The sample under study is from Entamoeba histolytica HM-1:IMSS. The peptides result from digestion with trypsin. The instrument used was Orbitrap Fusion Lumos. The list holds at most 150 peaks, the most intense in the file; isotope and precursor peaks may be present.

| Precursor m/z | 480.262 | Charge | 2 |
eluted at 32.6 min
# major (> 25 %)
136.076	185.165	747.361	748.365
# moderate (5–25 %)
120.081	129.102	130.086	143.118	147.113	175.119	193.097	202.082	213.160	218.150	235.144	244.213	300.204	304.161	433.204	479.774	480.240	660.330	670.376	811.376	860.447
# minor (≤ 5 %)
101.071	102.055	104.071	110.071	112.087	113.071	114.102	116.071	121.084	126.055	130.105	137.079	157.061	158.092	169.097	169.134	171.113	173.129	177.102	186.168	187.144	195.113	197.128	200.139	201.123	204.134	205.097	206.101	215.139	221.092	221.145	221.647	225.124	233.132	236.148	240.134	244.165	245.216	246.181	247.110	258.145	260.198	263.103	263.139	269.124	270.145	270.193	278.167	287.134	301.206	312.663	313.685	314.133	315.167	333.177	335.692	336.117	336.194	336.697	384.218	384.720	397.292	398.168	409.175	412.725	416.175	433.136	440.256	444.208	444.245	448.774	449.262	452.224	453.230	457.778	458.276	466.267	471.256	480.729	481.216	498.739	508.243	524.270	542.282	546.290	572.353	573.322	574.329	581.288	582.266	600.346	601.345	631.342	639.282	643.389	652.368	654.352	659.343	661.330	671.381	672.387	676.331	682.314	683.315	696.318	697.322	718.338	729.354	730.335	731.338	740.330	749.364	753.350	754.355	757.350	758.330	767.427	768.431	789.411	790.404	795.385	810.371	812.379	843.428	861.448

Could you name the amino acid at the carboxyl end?
Arginine, written R.

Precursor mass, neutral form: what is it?
958.509 Da. Working: subtract the proton mass 1.00728 from the m/z, then multiply by 2.

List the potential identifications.
VISNIEER, probability 99%

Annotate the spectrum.
mz,ion
747.361,y6
185.165,a2
748.365,y6 13C
175.119,y1
860.447,y7
213.160,b2
304.161,y2
660.330,y5
433.204,y3
202.082,SN internal
861.448,y7 13C
546.290,y4
186.168,a2 13C
730.335,y6-NH3
749.364,y6 13C2
315.167,ISN internal
173.129,IS-CO internal
201.123,IS internal
661.330,y5 13C
729.354,y6-H2O
102.055,immonium E
158.092,y1-NH3
287.134,y2-NH3
444.208,SNIE internal
112.087,immonium R-NH3
416.175,y3-NH3
843.428,y7-NH3
471.256,precursor-H2O 2+
731.338,y6-NH3 13C
Likely co-fragmented peptide: FGATEYNR (2+, m/z 479.23): b2 205.097, y3 452.224, y5 682.314, y6 753.350, y7 810.371